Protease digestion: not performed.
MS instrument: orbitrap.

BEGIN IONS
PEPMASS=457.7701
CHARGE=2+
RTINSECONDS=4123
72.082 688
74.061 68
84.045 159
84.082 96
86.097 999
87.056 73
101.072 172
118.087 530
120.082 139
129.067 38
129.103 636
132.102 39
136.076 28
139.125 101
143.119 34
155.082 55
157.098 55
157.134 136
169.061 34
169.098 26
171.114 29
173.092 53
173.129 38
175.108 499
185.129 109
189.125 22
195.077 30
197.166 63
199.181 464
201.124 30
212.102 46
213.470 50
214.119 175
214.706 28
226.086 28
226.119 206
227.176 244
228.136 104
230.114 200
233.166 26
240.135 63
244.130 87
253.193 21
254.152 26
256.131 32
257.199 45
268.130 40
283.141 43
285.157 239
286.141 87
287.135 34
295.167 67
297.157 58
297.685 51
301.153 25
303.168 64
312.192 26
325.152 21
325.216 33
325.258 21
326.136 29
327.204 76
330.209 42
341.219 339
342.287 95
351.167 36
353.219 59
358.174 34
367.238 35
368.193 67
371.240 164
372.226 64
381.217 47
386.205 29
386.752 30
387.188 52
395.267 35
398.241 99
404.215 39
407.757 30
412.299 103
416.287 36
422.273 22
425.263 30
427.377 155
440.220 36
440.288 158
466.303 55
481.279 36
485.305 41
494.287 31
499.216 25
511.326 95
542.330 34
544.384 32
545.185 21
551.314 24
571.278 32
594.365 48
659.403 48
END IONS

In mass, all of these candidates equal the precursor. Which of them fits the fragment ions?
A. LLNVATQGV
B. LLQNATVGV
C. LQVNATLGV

Answer: A

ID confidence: almost certain
Peak identities: 72.082 imm(V) | 74.061 imm(T) | 84.045 imm(Q-NH3) | 86.097 imm(L/I) | 87.056 imm(N) | 101.072 imm(Q) | 118.087 y1+ | 143.119 int. VA-CO | 155.082 int. AT-H2O | 157.098 y2-H2O+ | 171.114 int. VA | 173.092 int. AT | 175.108 y2+ | 199.181 a2+ | 212.102 int. TQ-H2O | 214.119 int. NV | 227.176 b2+ | 228.136 int. LN | 230.114 int. TQ | 283.141 int. ATQ-H2O | 285.157 y3-H2O+ | 286.141 y3-NH3+ | 287.135 int. TQG | 301.153 int. ATQ | 303.168 y3+ | 327.204 int. LNV | 341.219 b3+ | 358.174 int. ATQG | 386.205 y4-H2O+ | 387.188 y4-NH3+ | 398.241 int. LNVA | 404.215 y4+ | 422.273 b4-H2O+ | 440.288 b4+ | 511.326 b5+ | 594.365 b6-H2O+